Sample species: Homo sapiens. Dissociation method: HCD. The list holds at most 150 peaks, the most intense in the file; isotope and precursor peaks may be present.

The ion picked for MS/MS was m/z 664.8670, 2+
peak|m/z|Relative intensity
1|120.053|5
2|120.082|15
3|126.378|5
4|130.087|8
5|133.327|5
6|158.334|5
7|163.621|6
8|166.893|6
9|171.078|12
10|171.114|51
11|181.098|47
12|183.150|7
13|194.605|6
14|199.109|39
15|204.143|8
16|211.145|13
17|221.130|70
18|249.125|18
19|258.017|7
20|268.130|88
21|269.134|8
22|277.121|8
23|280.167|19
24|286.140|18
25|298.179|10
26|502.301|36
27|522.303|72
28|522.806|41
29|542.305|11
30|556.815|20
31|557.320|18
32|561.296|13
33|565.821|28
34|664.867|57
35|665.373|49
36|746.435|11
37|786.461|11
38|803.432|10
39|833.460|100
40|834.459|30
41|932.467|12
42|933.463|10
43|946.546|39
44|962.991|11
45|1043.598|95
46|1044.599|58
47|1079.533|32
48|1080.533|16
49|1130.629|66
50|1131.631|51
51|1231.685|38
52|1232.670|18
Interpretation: PTSPLSMINQIK, probability 99%
PTMs: none; Formula: C58H101N15O18S; Mass error: +1.9 ppm; Explained intensity: 78%; Species: Homo sapiens; Precursor neutral mass: 1327.719 Da; Order not fixed by the main ion series: M7-I8, N9-K12
Annotation: y7 833.460; y9 1043.598; b3-H2O 268.130; y9^2 522.303; y10 1130.629; y9 isotope 1044.599; parent^2 664.867; a2 171.114; y10 isotope 1131.631; parent^2 isotope 665.373; b2-H2O 181.098; y9^2 isotope 522.806; b2 199.109; y8 946.546; y11 1231.685; y4 502.301; y7 isotope 834.459; y10^2 565.821; y10-H2O^2 556.815; internal SPL-H2O 280.167; b3 286.140; y10-H2O^2 isotope 557.320; internal PL 211.145; y6 746.435; internal PLSMI 542.305; internal SPL 298.179; b3-H2O isotope 269.134; y1-NH3 130.087; internal PL-CO 183.150